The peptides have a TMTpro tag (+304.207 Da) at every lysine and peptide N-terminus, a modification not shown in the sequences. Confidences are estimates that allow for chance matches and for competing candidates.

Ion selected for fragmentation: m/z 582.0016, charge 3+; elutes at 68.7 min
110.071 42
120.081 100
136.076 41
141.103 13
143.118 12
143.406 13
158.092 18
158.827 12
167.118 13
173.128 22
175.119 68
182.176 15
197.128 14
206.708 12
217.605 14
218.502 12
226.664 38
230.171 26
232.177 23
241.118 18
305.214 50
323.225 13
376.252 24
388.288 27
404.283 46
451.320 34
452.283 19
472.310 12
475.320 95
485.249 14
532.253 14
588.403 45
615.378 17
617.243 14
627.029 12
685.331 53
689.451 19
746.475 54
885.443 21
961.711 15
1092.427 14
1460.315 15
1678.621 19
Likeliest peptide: VALTGLTVAEYFR [almost certain]
Molecular formula: C75[13C]7H131N17[15N]2O22; Mass error: -3.5 ppm; Intensity explained: 53%; Bond coverage: 9 of 12; Protein match: ATP synthase F(1) complex subunit beta, mitochondrial (ATP5F1B, P06576); Position in protein: 282-294; Species: Homo sapiens; Order taken from the database: T7-V8, A9-E10, Y11-F12
Peak annotations:
120.081 imm(F)
475.320 b2
175.119 y1
746.475 b5
685.331 y5
305.214 tag ion
404.283 b1
588.403 b3
136.076 imm(Y)
885.443 y7
689.451 b4
158.092 y1-NH3
485.249 y3

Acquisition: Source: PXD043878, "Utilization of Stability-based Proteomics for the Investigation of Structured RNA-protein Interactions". organism=Homo sapiens. Sample conditions: strain: LNCaP; material: nuclear lysate. Peptides were generated by digestion with trypsin. The instrument was Orbitrap Exploris 480, and the fragmentation method was HCD.